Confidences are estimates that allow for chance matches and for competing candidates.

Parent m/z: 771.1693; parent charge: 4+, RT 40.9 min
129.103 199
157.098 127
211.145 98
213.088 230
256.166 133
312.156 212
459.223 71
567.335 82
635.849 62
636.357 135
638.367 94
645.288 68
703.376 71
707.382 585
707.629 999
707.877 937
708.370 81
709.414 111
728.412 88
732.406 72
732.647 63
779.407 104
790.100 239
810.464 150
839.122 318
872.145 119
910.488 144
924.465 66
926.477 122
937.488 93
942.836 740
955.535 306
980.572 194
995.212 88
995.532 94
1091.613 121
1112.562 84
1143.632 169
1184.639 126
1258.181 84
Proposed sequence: no peptide assigned
Neutral mass: 3080.648 Da

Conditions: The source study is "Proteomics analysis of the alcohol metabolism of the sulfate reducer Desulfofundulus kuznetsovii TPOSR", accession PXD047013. Sample source (organism): Desulfofundulus sp. TPOSR. Conditions of this sample: strain: TPOSR (DSM 110707); genome: GCF_011393055.1; material: cells; treatment: lactate (20 mM) as electron donor; time: mid-exponential phase. For digestion, trypsin was used. Fragmentation: HCD; instrument: Orbitrap Exploris 480.